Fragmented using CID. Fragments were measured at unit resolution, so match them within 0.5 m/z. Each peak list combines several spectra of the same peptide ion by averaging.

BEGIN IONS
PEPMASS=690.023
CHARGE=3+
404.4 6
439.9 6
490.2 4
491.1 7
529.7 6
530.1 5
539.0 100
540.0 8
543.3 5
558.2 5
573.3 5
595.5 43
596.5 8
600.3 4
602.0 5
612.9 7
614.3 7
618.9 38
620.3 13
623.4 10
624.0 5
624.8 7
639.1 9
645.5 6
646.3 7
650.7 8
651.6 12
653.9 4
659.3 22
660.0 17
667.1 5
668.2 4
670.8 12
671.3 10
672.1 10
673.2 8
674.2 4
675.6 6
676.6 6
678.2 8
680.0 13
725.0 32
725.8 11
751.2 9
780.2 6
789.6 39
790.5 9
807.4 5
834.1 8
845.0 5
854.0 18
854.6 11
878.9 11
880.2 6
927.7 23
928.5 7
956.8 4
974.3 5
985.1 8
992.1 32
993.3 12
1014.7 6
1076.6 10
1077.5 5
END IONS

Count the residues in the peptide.
Number of residues: 18.

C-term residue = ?
Arginine, symbol R.

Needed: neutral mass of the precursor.
(m/z − 1.00728) × 3 = 2067.047 Da.

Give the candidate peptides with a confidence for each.
VDFEEMQLPTAPHITLAR
Reliability: 99%
Other possibilities: none

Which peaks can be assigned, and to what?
{"y5": 573.3, "y7": 807.4, "y9²⁺": 490.2, "y10": 1076.6, "y10²⁺": 539.0, "y11²⁺": 595.5, "y12²⁺": 659.3, "y13²⁺": 725.0, "y14²⁺": 789.6, "y15²⁺": 854.0, "y16²⁺": 927.7, "y16³⁺": 618.9, "y17²⁺": 985.1, "b4": 491.1, "b5": 620.3, "b6": 751.2, "b8": 992.1, "b12²⁺": 680.0, "b12-H2O²⁺": 670.8, "y10 M+1": 1077.5}